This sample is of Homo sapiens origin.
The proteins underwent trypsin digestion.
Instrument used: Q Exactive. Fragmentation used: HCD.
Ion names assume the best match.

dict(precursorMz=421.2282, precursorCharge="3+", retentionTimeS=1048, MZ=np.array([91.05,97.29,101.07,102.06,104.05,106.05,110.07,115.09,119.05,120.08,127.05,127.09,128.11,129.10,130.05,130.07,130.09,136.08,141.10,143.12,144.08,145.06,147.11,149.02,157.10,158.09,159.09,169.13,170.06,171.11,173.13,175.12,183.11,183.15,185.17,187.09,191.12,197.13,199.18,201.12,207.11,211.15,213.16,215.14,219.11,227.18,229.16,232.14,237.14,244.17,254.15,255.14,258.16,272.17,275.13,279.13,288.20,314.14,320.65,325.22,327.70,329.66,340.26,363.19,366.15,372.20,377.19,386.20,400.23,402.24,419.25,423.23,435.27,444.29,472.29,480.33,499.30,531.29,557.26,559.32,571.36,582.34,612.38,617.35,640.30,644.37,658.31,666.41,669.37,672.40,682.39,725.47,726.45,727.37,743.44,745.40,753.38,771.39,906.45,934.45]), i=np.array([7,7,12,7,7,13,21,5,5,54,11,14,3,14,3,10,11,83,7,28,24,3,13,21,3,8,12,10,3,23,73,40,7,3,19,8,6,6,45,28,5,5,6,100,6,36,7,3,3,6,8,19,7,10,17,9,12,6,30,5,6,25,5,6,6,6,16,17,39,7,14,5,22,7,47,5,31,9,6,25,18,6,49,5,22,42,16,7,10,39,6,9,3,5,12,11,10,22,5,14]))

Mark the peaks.
215.14 = y2 +PV; 275.13 = b2 +HH; 557.26 = b5 +GPQ; 279.13 = b5^2; 658.31 = b6 +T; 329.66 = b6^2; 771.39 = b7 +L; 386.20 = b7^2; 934.45 = b8 +Y; 197.13 = y2-H2O; 314.14 = b3-H2O; 640.30 = b6-H2O; 320.65 = b6-H2O^2; 753.38 = b7-H2O; 377.19 = b7-H2O^2; 906.45 = a8; 101.07 = immonium Q; 110.07 = immonium H; 136.08 = immonium Y

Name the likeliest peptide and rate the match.
HHGPQTLYLPV
ID confidence: very high
Competing matches: -

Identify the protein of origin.
Neutral alpha-glucosidase AB (GANAB, Q14697), residues 785 to 795.

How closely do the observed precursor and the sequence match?
Theoretical m/z = 421.2278, thus error = +1.0 ppm.